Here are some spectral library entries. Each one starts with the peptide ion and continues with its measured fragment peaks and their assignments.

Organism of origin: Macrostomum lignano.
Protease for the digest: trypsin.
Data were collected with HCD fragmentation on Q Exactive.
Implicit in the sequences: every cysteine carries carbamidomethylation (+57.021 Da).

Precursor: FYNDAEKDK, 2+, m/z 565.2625
120.081|100 (imm F),136.076|71 (imm Y),283.144|67 (a_2),532.759|42,819.385|35 (y_7),
129.102|25 (y_1-H2O),590.315|14 (y_5),390.235|13 (y_3),175.119|13,705.341|12 (y_6),
982.448|11 (y_8),262.140|9 (y_2),311.139|9 (b_2),802.358|9 (y_7-NH3),147.113|8 (y_1),
230.077|7 (internal-ND),430.157|6 (internal-NDAE),301.114|6 (internal-NDA),240.134|6 (internal-EK-H2O),130.086|6 (y_1-NH3),
519.278|6 (y_4),673.279|6,491.728|5 (y_8 2+),110.072|5,372.225|4 (y_3-H2O),
890.398|4,103.055|3,444.210|3 (internal-DAEK),210.000|3,278.114|3 (internal-YN),
244.129|3 (y_2-H2O),965.422|3 (y_8-NH3),258.145|3 (internal-EK),801.375|3 (y_7-H2O),226.119|3,
510.743|3,136.063|3,393.140|2 (internal-YND),559.236|2,501.267|2 (y_4-H2O),
410.196|2 (y_7 2+),373.172|2 (internal-EKD),259.022|2,419.693|2,101.072|2,
102.055|2 (imm E),490.232|2,483.217|2 (y_8-NH3 2+),112.087|2,836.344|2,
237.135|2,523.755|2,233.092|2,687.332|2 (y_6-H2O),908.410|2,
993.416|2,201.087|2 (internal-AE),656.254|2,691.290|1,166.061|1,
119.050|1,413.129|1,457.695|1,316.114|1 (internal-DAE)
Confidence: very high, 99%

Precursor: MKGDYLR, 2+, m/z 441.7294
129.102|100,623.315|63 (y_5),451.266|25 (y_3),175.119|22 (y_1),751.410|16 (y_6),
104.053|15 (imm M),376.208|10 (y_6 2+),136.076|10 (imm Y),367.695|8 (y_6-NH3 2+),110.072|8,
204.135|7,120.081|7,336.119|6 (internal-GDY),147.113|6,435.161|6,
130.086|6,249.098|5,566.294|5 (y_4),158.092|4 (y_1-NH3),221.103|4,
272.172|4,271.176|4 (y_2-NH3),173.129|3,434.178|3,141.102|3,
288.203|2 (y_2),102.055|2,657.332|2,186.124|2 (internal-KG),112.087|2 (imm R-NH3),
101.071|2,248.114|2,220.120|2,199.181|2,116.071|2,
255.145|2,485.283|2,215.122|2,547.259|2,243.116|2 (b_2-NH3),
155.082|2,260.143|2 (b_2),115.087|2,560.280|2,432.240|2,
606.289|2 (y_5-NH3),616.368|2,169.097|2,329.170|2,434.240|2 (y_3-NH3),
209.699|2,244.166|2,197.129|2,317.218|2,212.139|1,
139.087|1,159.077|1,249.160|1,488.248|1,548.243|1,
734.383|1 (y_6-NH3),101.108|1 (imm K),201.123|1,603.273|1
Confidence: very high, 99%

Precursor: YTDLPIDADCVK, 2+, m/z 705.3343
136.076|100 (imm Y),380.145|46 (b_3),917.440|37 (y_8),362.135|37 (b_3-H2O),358.197|29,
227.103|26,192.102|26,237.124|25 (a_2),129.102|22 (y_1-H2O),247.108|18 (b_2-H2O),
183.149|17 (internal-LP-CO),101.072|17,120.081|17,265.119|16 (b_2),243.134|14,
406.212|12 (y_3),707.303|11 (y_6),201.124|11,592.277|11 (y_5),326.172|11 (internal-DLP),
199.108|10,211.145|9 (internal-LP),512.235|8 (internal-PIDAD),197.129|7,217.083|6 (internal-TD),
219.113|6,347.172|5,110.072|5,820.391|5 (y_7),230.082|5,
521.240|5 (y_4),102.055|5,191.118|5,147.113|5 (y_1),201.087|5,
1145.549|5 (y_10),783.451|5,1016.537|5,459.224|4 (y_8 2+),203.066|4,
465.233|4,231.098|4,119.049|4,397.208|4 (internal-PIDA),232.112|4 (internal-CV-CO),
755.456|4,355.161|4,304.264|4,130.086|4 (y_1-NH3),173.129|4,
169.134|4,479.224|3,143.118|3,215.139|3,313.114|3,
261.144|3,175.119|3,259.092|3,751.032|3,330.166|3 (internal-TDL),
276.065|3 (internal-DC),260.106|3 (internal-CV),461.150|3,468.246|3
Confidence: very high, 99%

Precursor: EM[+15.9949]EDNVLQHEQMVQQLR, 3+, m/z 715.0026
259.075|100 (b_2-H2O),195.077|87,167.082|73,129.102|64,584.799|62 (y_9 2+),
1031.531|54 (y_8),110.072|53 (imm H),175.119|50 (y_1),902.489|50 (y_7),544.321|47 (y_4),
184.073|46,1168.591|42 (y_9),196.061|40,415.035|38,705.370|37 (y_11 2+),
774.430|36 (y_6),120.081|33,104.107|32,643.389|32 (y_5),167.020|30,
213.087|30 (b_2-CH4SO),185.165|29 (internal-VL-CO),136.076|29,639.823|28 (y_10-H2O 2+),102.056|27 (a_1),
736.381|27,933.960|26 (y_15 2+),122.081|26,101.071|23 (imm Q),134.993|23,
185.092|22,599.858|21,324.119|20,388.118|20 (b_3-H2O),811.927|19 (y_13 2+),
277.085|19 (b_2),925.454|19 (y_15-NH3 2+),869.940|18 (y_14 2+ iso1),210.933|18,201.123|18,
416.261|18 (y_3),213.160|18 (internal-VL),890.459|17,359.120|17 (internal-EDN),1296.651|17 (y_10),
147.113|16,754.906|16 (y_12 2+),869.438|15 (y_14 2+),288.203|14 (y_2),803.417|14 (y_13-NH3 2+),
329.145|14 (internal-DNV),297.119|14,341.109|13 (internal-EDN-H2O),249.099|13 (internal-HE-H2O),323.147|13,
104.053|13 (imm M),267.108|12 (internal-HE),395.169|12 (internal-QHE),139.087|12,178.050|12,
186.124|12,924.959|12 (y_15-H2O 2+),896.423|12,242.150|12 (internal-LQ)
Confidence: very high, 99%

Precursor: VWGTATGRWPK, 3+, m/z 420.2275
127.087|100,159.092|88 (imm W),210.232|46,170.060|35,130.065|33,
120.081|33,129.103|32 (y_1-H2O),132.081|31,258.160|31 (a_2),744.417|28 (y_6),
187.087|27,210.245|23,244.166|22 (y_2),815.453|21 (y_7),141.066|18,
643.370|18 (y_5),131.082|18,147.113|17 (y_1),487.264|16 (y_9 2+),408.230|15 (y_7 2+),
210.254|15,113.071|15,212.103|13,145.097|12,175.071|12,
159.076|10,136.075|9,173.092|9,158.060|8,973.519|8 (y_9),
226.155|8 (y_2-H2O),110.071|8,167.081|8,263.139|7,478.258|7 (y_9-H2O 2+),
244.107|7,430.244|7 (y_3),227.081|7,372.710|6 (y_6 2+),130.086|6 (y_1-NH3),
730.365|6,201.124|6,115.087|6,637.313|6,159.085|6,
186.123|6,130.050|6,386.214|5 (internal-ATGR),916.501|5 (y_8),213.139|5,
184.108|5,381.528|5,210.263|5,210.217|5,626.340|5 (y_5-NH3),
175.119|5,375.181|4,544.284|4,458.753|4 (y_8 2+),199.089|4,
169.134|4,727.386|4 (y_6-NH3),571.792|4 (y_10-NH3 2+),179.048|4
Confidence: very high, 98%